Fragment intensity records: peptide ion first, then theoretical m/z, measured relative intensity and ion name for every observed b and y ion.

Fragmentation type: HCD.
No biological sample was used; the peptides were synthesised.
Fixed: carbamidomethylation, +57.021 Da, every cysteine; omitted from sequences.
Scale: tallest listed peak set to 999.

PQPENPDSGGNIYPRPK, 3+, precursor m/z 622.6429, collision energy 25
147.113	8	y1
226.119	379	b2
244.166	11	y2
249.163	13	y4^2
330.695	23	y5^2
452.214	9	b4
472.769	9	y8^2
497.319	136	y4
501.280	25	y9^2
544.796	33	y10^2
566.257	79	b5
650.836	56	y12^2
660.383	122	y5
707.857	47	y13^2
772.379	12	y14^2
773.467	33	y6
778.337	30	b7
811.882	42	b15^2
820.905	999	y15^2
865.369	11	b8
884.934	15	y16^2
887.510	15	y7
979.412	10	b10
1088.585	22	y10
1093.454	44	b11
1206.539	23	b12
1300.664	17	y12

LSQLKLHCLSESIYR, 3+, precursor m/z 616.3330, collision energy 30
175.119	81	y1
201.123	144	b2
329.182	130	b3
338.182	43	y2
410.756	53	b7^2
434.232	55	y7^2
442.266	50	b4
451.266	18	y3
490.771	179	b8^2
514.247	38	y8^2
538.298	245	y4
547.313	46	b9^2
570.361	37	b5
582.777	213	y9^2
590.829	18	b10^2
639.319	122	y10^2
667.341	208	y5
683.445	44	b6
698.866	15	b12^2
703.366	311	y11^2
754.373	681	y6
759.909	504	y12^2
820.504	93	b7
823.938	221	y13^2
867.454	999	y14^2
867.457	999	y7
980.535	20	b8
1027.488	293	y8
1164.547	163	y9
1277.631	77	y10

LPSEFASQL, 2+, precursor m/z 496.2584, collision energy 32
132.102	999	y1
211.144	157	b2
260.160	104	y2
427.219	392	b4
574.287	658	b5
645.324	685	b6
732.356	232	b7
860.415	148	b8

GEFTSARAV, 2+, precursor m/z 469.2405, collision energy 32
118.086	72	y1
187.071	340	b2
189.123	31	y2
302.674	17	y6^2
334.140	67	b3
345.224	95	y3
376.208	17	y7^2
410.701	12	b8^2
416.262	329	y4
435.187	36	b4
503.294	999	y5
604.341	984	y6
749.358	16	b7
751.410	693	y7
820.395	17	b8

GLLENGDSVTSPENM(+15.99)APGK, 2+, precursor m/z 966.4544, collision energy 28
147.113	60	y1
171.113	119	b2
204.134	65	y2
284.197	316	b3
301.187	997	y3
372.224	245	y4
413.239	119	b4
519.260	107	y5
527.282	65	b5
584.304	28	b6
633.302	155	y6
699.331	80	b7
762.345	47	y7
786.363	63	b8
824.860	22	y16^2
859.398	999	y8
881.402	58	y17^2
885.431	119	b9
946.430	561	y9
986.479	70	b10
1047.478	914	y10
1073.511	85	b11
1146.546	202	y11
1233.578	246	y12
1348.605	107	y13
1405.626	228	y14
1519.669	161	y15
1631.722	85	b16
1648.712	51	y16

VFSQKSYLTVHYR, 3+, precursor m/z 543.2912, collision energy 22
238.124	76	y3^2
247.144	189	b2
287.658	25	y4^2
338.182	140	y2
394.724	18	y6^2
475.241	205	y3
519.772	46	y8^2
527.782	25	b9^2
574.310	119	y4
583.819	25	y9^2
647.849	63	y10^2
675.357	193	y5
691.365	999	y11^2
764.899	295	y12^2
788.441	23	y6
840.425	66	b7
953.509	56	b8
1038.537	23	y8
1054.557	21	b9

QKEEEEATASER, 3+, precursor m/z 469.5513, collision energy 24
175.119	53	y1
196.100	7	y3^2
231.619	61	y4^2
257.161	8	b2
282.143	273	y5^2
304.162	60	y2
317.661	66	y6^2
322.648	32	b5^2
386.203	14	b3
387.169	179	b6^2
391.194	693	y3
422.688	185	b7^2
462.231	999	y4
473.212	90	b8^2
508.730	13	b9^2
515.246	21	b4
552.246	6	b10^2
563.278	954	y5
634.315	342	y6
639.794	33	y11^2
644.289	51	b5
763.358	56	y7
773.331	89	b6
844.368	83	b7
892.401	9	y8
945.416	13	b8
1021.443	2	y9
1150.486	2	y10

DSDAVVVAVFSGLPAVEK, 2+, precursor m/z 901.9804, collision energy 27
147.113	193	y1
276.155	242	y2
318.093	144	b3
375.224	117	y3
389.130	575	b4
488.199	999	b5
543.314	935	y5
587.267	540	b6
656.398	150	y6
686.336	284	b7
713.419	494	y7
757.373	605	b8
800.451	575	y8
856.441	428	b9
947.520	856	y9
1003.509	171	b10
1046.588	511	y10
1117.625	799	y11
1216.694	859	y12
1315.762	688	y13

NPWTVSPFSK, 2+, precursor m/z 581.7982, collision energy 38
147.113	572	y1
212.103	122	b2
234.145	468	y2
381.213	139	y3
398.182	175	b3
478.266	999	y4
524.777	45	y9^2
565.298	630	y5
664.366	300	y6
765.414	677	y7
951.493	204	y8